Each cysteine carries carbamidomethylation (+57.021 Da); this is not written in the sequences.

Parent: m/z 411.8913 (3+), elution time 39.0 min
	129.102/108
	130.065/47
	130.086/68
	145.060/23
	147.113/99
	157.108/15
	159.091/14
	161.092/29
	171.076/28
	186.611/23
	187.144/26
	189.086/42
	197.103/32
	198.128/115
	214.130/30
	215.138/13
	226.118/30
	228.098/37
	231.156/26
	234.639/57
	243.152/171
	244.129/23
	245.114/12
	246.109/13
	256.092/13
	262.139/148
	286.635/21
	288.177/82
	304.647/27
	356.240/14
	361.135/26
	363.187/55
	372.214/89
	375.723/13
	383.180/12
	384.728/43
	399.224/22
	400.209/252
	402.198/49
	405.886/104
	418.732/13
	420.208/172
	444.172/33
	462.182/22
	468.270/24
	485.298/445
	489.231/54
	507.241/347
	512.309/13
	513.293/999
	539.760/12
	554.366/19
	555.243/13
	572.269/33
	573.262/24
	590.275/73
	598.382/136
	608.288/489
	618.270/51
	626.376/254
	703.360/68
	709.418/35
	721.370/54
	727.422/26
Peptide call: RGWLLTSGTDK, high, 99%
Chemical formula: C54H88N16O17
Calculated mass: 1232.6513 Da
Precursor error: +0.6 ppm
Backbone bonds with an ion: 9 of 10
From protein: WD repeat and FYVE domain-containing protein 2 (WDFY2, Q96P53)
Precursor neutral mass: 1232.652 Da
Residues whose order the peaks leave open: R1-G2
Peak annotations:
m/z 147.113: y1 +K
m/z 262.139: y2 +D
m/z 363.187: y3 +T
m/z 420.208: y4 +G
m/z 507.241: y5 +S
m/z 608.288: y6 +T
m/z 304.647: y6^2
m/z 721.370: y7 +L
m/z 214.130: b2 +RG
m/z 400.209: b3 +W
m/z 513.293: b4 +L
m/z 626.376: b5 +L
m/z 727.422: b6 +T
m/z 129.102: y1-18
m/z 130.086: y1-17
m/z 244.129: y2-18
m/z 245.114: y2-17
m/z 402.198: y4-18
m/z 489.231: y5-18
m/z 590.275: y6-18
m/z 703.360: y7-18
m/z 197.103: b2-17
m/z 383.180: b3-17
m/z 709.418: b6-18
m/z 372.214: a3
m/z 485.298: a4
m/z 598.382: a5
m/z 405.886: precursor-18^3
m/z 145.060: internal SG
m/z 161.092: internal TS-28
m/z 171.076: internal TS-18
m/z 187.144: internal LT-28
m/z 189.086: internal TS
m/z 215.138: internal LT
m/z 228.098: internal TSG-18
m/z 246.109: internal TSG
m/z 361.135: internal SGTD
m/z 159.091: Imm-W

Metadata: This one is from Homo sapiens. The technique used to fragment the peptides was HCD.